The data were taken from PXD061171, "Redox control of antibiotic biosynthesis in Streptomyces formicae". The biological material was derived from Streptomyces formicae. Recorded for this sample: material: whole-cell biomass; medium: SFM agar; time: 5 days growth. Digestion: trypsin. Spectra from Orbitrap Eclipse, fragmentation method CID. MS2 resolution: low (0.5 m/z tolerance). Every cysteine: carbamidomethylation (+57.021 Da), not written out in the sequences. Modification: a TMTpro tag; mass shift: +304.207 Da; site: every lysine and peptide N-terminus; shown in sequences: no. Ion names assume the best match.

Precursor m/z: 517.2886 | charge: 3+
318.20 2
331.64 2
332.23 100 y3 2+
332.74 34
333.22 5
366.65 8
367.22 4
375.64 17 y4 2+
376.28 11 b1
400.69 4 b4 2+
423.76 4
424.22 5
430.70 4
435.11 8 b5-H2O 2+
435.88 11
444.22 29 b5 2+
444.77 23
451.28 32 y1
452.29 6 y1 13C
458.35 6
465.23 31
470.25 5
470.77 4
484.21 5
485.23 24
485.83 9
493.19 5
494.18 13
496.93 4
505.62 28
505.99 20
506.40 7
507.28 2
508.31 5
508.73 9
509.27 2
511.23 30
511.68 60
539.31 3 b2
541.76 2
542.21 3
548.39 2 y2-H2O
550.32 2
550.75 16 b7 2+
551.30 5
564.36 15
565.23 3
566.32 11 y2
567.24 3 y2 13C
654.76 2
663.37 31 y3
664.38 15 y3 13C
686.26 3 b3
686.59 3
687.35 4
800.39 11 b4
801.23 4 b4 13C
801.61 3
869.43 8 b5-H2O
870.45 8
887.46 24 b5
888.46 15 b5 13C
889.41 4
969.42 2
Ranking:
1. AYFNSPDK (prob. 0.99)
Modifications: only the fixed ones | Precursor error: +0.4 ppm | Bond coverage: 7 of 7 | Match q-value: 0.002 | Measured neutral mass: 1548.844 Da